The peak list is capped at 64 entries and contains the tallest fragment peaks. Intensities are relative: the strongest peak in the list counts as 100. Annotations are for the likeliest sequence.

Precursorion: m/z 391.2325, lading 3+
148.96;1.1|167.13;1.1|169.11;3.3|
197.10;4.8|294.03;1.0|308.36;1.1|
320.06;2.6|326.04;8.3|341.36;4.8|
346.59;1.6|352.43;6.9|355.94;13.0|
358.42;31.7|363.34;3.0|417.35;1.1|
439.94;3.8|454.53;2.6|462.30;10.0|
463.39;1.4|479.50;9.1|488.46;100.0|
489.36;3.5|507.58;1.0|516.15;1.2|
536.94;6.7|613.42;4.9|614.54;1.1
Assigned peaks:
169.11	a2
197.10	b2
326.04	y9^3
355.94	y6^2
358.42	y10^3
439.94	y8^2
462.30	b5
463.39	b5 isotope
479.50	y9-18^2
488.46	y9^2
536.94	y10^2
613.42	y5
614.54	y5 isotope
Call: VPPPAPPSK(cam)PK
Certainty: likely
Other candidates: VPPPAPPSKPK(cam), long shot
The site of the modification is ambiguous.
Measured neutral mass: 1170.676 Da

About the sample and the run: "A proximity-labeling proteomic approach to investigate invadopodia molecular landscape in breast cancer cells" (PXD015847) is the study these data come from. Sample species: Homo sapiens. Conditions of this sample: strain: MDA-MB-231; material: cells; extract: avidin pulldown of biotinylated proteins. Enzyme: trypsin. The data come from LTQ Orbitrap Velos. MS2 resolution: low (0.5 m/z tolerance).